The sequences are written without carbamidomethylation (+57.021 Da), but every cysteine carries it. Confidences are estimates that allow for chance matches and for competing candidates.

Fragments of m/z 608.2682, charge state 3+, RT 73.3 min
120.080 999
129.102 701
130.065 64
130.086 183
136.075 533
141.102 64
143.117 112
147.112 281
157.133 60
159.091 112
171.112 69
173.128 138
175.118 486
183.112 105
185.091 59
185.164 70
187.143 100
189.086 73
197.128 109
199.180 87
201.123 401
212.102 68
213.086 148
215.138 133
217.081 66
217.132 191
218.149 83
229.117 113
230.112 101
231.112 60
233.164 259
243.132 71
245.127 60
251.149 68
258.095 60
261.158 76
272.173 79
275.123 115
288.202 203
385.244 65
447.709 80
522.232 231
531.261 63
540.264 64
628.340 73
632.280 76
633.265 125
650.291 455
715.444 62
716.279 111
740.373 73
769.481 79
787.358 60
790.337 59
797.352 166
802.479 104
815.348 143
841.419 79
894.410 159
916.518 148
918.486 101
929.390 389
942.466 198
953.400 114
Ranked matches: {"FGGMHADVNPFQTMDR": "strong"}
PTMs: none; Calculated mass: 1821.7927 Da; Mass error: -5.4 ppm; Intensity explained: 34%; Bonds covered: 7 of 15; Organism: Mus musculus; Measured neutral mass: 1821.783 Da
Fragment assignments: 120.080 = immonium F, 175.118 = y1, 447.709 = y7^2, 522.232 = y4, 632.280 = y5-H2O, 633.265 = y5-NH3, 650.291 = y5, 716.279 = b7, 797.352 = y6, 815.348 = b8, 894.410 = y7, 929.390 = b9

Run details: Organism of origin: Mus musculus. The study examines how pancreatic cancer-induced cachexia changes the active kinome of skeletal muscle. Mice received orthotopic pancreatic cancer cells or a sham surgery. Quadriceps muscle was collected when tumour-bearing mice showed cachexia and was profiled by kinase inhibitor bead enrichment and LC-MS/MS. Experimental condition: strain: C57BL/6J; material: quadriceps muscle; extract: multiplexed kinase inhibitor bead enrichment. Enzyme: trypsin. The mass spectrometer used was Q Exactive HF, with HCD as the fragmentation method.